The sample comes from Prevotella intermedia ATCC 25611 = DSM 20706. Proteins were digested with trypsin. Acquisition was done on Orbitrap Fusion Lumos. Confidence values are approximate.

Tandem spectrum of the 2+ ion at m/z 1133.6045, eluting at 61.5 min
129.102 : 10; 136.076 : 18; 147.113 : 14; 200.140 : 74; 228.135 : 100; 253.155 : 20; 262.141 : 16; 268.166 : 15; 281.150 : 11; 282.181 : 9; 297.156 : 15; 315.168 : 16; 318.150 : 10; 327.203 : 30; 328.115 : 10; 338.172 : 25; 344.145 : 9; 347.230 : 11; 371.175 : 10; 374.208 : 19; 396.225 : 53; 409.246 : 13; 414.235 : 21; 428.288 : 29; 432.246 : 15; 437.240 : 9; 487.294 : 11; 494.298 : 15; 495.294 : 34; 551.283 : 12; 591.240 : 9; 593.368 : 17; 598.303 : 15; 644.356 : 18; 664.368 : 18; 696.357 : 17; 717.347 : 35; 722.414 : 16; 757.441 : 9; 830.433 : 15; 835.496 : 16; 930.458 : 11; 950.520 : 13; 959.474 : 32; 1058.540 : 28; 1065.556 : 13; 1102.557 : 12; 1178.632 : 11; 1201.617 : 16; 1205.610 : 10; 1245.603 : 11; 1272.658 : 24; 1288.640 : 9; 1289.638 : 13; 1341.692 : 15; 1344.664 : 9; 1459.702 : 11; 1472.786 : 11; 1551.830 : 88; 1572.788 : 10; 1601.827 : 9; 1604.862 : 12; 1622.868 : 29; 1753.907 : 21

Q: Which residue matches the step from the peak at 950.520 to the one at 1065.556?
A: The spacing of 115.036 matches aspartate (D), whose residue mass is 115.027.

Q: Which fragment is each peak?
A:
147.113 → y1 +K
347.230 → y3 +TV
494.298 → y4 +F
593.368 → y5 +V
722.414 → y6 +E
835.496 → y7 +I
950.520 → y8 +D
1065.556 → y9 +D
1178.632 → y10 +I
1341.692 → y11 +Y
1551.830 → y13 +PI
1622.868 → y14 +A
1753.907 → y15 +M
228.135 → b2 +NI
327.203 → b3 +V
414.235 → b4 +S
129.102 → y1-H2O
1604.862 → y14-H2O
396.225 → b4-H2O
495.294 → b5-H2O
200.140 → a2
282.181 → API internal
318.150 → SVM internal
344.145 → IDD internal
374.208 → PIY internal
487.294 → PIYI internal
717.347 → PIYIDD internal
136.076 → imm(Y)

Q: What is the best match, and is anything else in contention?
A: NIVSVMAPIYIDDIEVFTVK
Confidence: 99%

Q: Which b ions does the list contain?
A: b2, b3 and b4.